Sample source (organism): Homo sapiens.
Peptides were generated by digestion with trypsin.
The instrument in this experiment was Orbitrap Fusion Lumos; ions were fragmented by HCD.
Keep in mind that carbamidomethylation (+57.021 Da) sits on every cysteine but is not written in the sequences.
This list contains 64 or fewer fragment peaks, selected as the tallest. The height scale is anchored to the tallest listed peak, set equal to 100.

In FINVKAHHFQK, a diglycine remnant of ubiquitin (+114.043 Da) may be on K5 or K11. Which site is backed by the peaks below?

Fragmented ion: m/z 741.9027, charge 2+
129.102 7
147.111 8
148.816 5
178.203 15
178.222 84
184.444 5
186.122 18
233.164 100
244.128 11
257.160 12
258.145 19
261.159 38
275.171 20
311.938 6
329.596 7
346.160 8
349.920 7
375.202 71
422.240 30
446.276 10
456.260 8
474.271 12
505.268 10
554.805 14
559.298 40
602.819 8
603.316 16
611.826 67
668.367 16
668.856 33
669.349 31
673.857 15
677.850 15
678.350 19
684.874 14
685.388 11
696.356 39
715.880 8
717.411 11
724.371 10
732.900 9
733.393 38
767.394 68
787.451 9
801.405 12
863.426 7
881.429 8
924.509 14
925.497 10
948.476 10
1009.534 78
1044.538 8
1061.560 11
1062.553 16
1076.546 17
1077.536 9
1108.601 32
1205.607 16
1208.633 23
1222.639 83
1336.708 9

For y4 at 559.298, y5 at 696.356 and y6 at 767.394, K5 gives a match and placement on K11 gives none. The location is K5: FINVK[GG]AHHFQK.

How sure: 0.99
Interpreted peaks:
129.102 → y1-H2O
147.111 → y1
233.164 → a2
257.160 → y2-H2O
258.145 → y2-NH3
261.159 → b2
275.171 → y2
346.160 → int AHH
375.202 → b3
422.240 → y3
446.276 → a4
456.260 → b4-H2O
474.271 → b4
505.268 → y7²⁺
554.805 → y8²⁺
559.298 → y4
603.316 → y9-NH3²⁺
611.826 → y9²⁺
668.367 → y10²⁺
668.856 → b10²⁺
696.356 → y5
732.900 → precursor-H2O²⁺
733.393 → precursor-NH3²⁺
767.394 → y6
787.451 → b6
924.509 → b7
1009.534 → y7
1044.538 → b8-NH3
1061.560 → b8
1108.601 → y8
1205.607 → y9-NH3
1208.633 → b9
1222.639 → y9